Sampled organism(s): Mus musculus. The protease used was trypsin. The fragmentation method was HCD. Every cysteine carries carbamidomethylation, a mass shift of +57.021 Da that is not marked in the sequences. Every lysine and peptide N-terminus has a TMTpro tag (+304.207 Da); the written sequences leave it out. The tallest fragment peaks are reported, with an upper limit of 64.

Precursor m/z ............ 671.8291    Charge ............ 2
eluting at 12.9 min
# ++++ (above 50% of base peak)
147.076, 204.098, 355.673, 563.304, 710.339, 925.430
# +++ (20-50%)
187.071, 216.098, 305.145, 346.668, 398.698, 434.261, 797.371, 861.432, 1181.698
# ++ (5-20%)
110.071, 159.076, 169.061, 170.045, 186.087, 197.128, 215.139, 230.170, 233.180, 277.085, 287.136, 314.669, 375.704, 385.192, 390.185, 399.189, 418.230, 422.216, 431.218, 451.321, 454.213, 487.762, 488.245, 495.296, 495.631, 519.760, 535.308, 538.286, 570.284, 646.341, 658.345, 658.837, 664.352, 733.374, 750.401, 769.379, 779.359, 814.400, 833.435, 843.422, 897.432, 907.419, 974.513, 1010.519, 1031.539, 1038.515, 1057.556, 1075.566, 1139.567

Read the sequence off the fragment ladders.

The neutral mass is 1341.644 Da for the 2+ precursor at m/z 671.8291.

y ladder (C-terminus first), start = water + proton (19.018):
y1 147.076: +128.058 = Q
y2 204.098: +57.022 = G
y3 305.145: +101.047 = T
y4 418.230: +113.085 = L/I
Spacing between the final y ion and MH+: 924.42 = a stretch of undetermined residues

We read the b series from the N-terminus, starting from a proton (1.007):
b1 434.261: +433.254 = E with the terminal +304.21
b2 563.304: +129.043 = E
b3 710.339: +147.035 = M(+15.99)
b4 797.371: +87.032 = S
b5 925.430: +128.059 = Q
b6 1038.515: +113.085 = L/I
b7 1139.567: +101.052 = T
Interval from the last b ion to the full peptide (MH+ less H2O): 185.07 = a gap (could be A + N, or G + Q, in either order)

The peptide matched here is EEM[Oxidation]SQLTGQ; its mass is calculated as 1341.641 Da. The steps do not tell L from I, so the letters chosen there are not shown by the ladders.

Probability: 99%
Explained peaks: y(1) 147.08 | y(2) 204.10 | y(3) 305.15 | y(4) 418.23 | b(1) 434.26 | b(2) 563.30 | b(3) 710.34 | b(4) 797.37 | b(5) 925.43 | b(6) 1038.52 | b(7) 1139.57 | y(2)-H2O 186.09 | y(2)-NH3 187.07 | y(3)-H2O 287.14 | b(3)-CH4SO 646.34 | b(4)-CH4SO 733.37 | b(4)-H2O 779.36 | b(5)-CH4SO 861.43 | b(5)-H2O 907.42 | b(6)-CH4SO 974.51 | b(7)-CH4SO 1075.57 | a(2) 535.31 | a(4) 769.38 | a(5) 897.43 | a(6) 1010.52 | TG internal 159.08 | LT-H2O internal 197.13 | LT internal 215.14 | SQ internal 216.10 | EM[Oxidation] internal 277.09